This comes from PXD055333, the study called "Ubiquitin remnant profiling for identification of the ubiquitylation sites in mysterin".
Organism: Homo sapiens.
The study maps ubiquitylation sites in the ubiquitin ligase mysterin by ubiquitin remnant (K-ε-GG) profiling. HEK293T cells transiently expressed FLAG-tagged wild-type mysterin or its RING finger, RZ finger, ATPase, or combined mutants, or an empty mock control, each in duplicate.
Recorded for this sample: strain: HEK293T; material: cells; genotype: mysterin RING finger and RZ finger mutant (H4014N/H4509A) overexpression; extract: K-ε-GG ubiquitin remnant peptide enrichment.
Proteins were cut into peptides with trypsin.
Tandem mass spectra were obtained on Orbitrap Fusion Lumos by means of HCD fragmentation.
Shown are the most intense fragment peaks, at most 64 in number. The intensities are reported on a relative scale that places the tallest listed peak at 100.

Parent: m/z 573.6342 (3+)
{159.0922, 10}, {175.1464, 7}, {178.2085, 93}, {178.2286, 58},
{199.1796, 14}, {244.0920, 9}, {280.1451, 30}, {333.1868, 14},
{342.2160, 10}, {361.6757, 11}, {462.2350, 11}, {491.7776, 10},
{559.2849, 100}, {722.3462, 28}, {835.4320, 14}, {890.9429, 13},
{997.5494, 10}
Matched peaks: imm W at 159.09, b2+ at 244.09, y5++ at 280.15, y3+ at 333.19, K[+114.0429]V internal at 342.22, y6++ at 361.68, y4+ at 462.24, y5+ at 559.28, y6+ at 722.35, y7+ at 835.43, b7+ at 997.55
Call: ENLK[+114.0429]VWIYPEGTR
Estimated probability: 0.99
Next best: -
Elemental formula: C78H119N21O23; Error: +1.2 ppm; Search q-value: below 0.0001; Protein: 1-acyl-sn-glycerol-3-phosphate acyltransferase beta (AGPAT2, O15120); Location: 163-175; Organism: Homo sapiens; Neutral mass: 1717.881 Da; Residues whose order the peaks leave open: E1-N2, L3-W6, G11-R13